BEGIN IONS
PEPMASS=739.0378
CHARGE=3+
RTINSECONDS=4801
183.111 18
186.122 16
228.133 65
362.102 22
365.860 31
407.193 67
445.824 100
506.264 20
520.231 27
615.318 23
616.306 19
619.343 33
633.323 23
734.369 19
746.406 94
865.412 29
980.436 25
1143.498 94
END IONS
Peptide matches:
- QVEYILLNVYDMDIVMEK | 0.99
Formula: C100H159N21O31S2
Calculated monoisotopic mass: 2214.0952 Da
Intensity explained: 75%
Bond coverage: 11 of 17
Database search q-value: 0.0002
Precursor neutral mass: 2214.092 Da
Order not shown by the fragments: Q1-V2, E3-Y4, L7-V9, M16-K18
Assignments:
228.133,b2
362.102,DMD internal
407.193,y3
506.264,y4
520.231,b4
615.318,b5-H2O
619.343,y5
633.323,b5
734.369,y6
746.406,b6
865.412,y7
980.436,y8
1143.498,y9

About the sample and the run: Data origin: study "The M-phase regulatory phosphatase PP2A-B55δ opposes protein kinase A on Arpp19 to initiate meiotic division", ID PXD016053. The material is from Xenopus laevis. Proteolysis was carried out with trypsin. Mass spectrometer: Q Exactive Plus.